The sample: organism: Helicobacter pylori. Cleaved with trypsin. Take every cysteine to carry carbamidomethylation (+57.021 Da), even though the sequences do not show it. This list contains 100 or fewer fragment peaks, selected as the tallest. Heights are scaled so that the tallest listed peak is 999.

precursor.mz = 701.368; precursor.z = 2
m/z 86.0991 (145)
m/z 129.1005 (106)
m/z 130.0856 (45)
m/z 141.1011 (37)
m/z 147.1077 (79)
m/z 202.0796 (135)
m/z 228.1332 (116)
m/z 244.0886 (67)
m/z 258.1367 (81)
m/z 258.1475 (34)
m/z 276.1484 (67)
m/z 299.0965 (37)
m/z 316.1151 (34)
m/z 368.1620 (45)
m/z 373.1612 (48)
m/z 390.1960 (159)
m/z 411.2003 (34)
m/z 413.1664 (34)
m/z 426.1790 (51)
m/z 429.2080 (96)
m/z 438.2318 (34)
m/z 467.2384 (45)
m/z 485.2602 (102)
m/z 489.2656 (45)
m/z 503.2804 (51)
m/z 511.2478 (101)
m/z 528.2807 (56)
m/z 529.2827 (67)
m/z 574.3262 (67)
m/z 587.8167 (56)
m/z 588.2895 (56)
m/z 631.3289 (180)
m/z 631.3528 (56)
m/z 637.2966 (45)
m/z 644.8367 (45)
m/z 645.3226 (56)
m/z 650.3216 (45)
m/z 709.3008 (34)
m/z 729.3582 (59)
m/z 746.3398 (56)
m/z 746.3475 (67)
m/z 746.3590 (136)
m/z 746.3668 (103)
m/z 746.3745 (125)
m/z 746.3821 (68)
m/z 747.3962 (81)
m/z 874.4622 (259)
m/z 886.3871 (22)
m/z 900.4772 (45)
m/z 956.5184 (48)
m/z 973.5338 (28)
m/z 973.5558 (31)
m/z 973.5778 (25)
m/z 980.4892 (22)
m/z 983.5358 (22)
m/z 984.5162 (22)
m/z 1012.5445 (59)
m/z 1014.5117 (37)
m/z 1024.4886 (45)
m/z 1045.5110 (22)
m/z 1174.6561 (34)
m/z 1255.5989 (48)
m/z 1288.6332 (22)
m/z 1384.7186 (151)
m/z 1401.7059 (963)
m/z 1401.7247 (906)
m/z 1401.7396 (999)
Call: INSNVKDGAINEK
Estimated probability: 0.85
Alternatives: other 0.15
PTMs: none; Formula: C58H100N18O22; Calculated mass: 1400.7260 Da; Intensity explained: 36%; Bond coverage: 9 of 12
Fragment assignments:
390.1960: y3
503.2804: y4
574.3262: y5
631.3528: y6
746.3668: y7
874.4622: y8
973.5338: y9
587.8167: y11²⁺
1288.6332: y12
644.8367: y12²⁺
228.1332: b2
429.2080: b4
528.2807: b5
1012.5445: b10
130.0856: y1-NH3
258.1475: y2-H2O
956.5184: y9-NH3
411.2003: b4-H2O
511.2478: b5-NH3
1401.7396: p
86.0991: imm(L/I)